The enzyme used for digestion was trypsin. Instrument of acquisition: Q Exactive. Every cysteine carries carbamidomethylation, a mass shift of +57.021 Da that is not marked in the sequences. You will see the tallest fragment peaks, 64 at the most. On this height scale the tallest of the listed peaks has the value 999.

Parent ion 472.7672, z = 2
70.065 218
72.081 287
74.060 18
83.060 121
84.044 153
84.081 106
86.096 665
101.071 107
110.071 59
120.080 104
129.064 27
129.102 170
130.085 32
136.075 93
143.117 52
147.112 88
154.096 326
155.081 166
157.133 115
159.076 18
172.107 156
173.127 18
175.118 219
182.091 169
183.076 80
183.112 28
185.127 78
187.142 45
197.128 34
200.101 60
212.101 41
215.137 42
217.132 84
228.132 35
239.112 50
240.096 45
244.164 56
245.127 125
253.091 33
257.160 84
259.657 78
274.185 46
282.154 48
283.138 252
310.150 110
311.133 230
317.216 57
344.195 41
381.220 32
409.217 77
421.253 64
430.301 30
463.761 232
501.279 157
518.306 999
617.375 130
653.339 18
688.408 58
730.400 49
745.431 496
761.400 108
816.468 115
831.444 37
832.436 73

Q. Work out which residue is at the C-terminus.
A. That is arginine (R).

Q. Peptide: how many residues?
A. Residue count: 9.

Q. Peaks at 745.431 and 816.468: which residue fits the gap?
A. Observed difference: 71.037. Matching residue: alanine (A). Residue mass: 71.037.

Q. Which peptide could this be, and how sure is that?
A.
1. QAGAVPFVR: 99%

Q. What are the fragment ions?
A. imm(P) 70.07; imm(V) 72.08; imm(Q-NH3) 84.04; a1+ 101.07; imm(F) 120.08; AG internal 129.06; a2+ 172.11; y1+ 175.12; b2-H2O+ 182.09; b2-NH3+ 183.08; VP internal 197.13; b2+ 200.10; PF-CO internal 217.13; GAV internal 228.13; b3-H2O+ 239.11; b3-NH3+ 240.10; PF internal 245.13; y2-NH3+ 257.16; y4++ 259.66; y2+ 274.19; b4-H2O+ 310.15; b4-NH3+ 311.13; VPF internal 344.20; b5-H2O+ 409.22; y3+ 421.25; precursor-H2O++ 463.76; y4-NH3+ 501.28; y4+ 518.31; y5+ 617.38; b7-H2O+ 653.34; y6+ 688.41; y7+ 745.43; y8+ 816.47